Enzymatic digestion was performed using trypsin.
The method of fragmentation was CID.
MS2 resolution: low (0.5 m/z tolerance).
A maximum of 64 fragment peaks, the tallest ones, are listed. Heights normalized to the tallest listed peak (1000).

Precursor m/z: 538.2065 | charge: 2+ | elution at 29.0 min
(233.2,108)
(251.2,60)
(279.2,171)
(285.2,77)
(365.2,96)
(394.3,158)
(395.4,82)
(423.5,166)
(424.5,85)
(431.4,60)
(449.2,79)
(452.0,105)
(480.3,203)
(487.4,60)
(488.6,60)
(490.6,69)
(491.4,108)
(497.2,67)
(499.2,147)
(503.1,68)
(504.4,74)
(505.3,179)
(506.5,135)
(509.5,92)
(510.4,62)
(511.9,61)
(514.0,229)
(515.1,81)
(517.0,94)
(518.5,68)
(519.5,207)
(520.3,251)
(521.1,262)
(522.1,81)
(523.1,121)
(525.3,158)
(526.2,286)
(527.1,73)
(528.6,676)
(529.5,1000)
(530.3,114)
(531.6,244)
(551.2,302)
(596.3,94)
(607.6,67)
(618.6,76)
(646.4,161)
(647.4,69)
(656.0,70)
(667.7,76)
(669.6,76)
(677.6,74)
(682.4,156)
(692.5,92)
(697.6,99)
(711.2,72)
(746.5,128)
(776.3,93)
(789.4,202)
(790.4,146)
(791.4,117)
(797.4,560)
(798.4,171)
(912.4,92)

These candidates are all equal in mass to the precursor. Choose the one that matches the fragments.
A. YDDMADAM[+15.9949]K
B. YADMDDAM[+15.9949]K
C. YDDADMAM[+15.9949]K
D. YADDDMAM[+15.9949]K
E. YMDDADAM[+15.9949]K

Which one? A, YDDMADAM[+15.9949]K. Matched fragment ions of the b and y series: 11 for A, 5 for B, 7 for C, 3 for D and 7 for E.

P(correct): 99%
Annotated peaks: 251.2 -> a2 | 279.2 -> b2 | 365.2 -> y3 | 394.3 -> b3 | 480.3 -> y4 | 497.2 -> a4 | 525.3 -> b4 | 529.5 -> p-H2O(2+) | 551.2 -> y5 | 596.3 -> b5 | 682.4 -> y6 | 711.2 -> b6 | 797.4 -> y7 | 798.4 -> y7 M+1 | 912.4 -> y8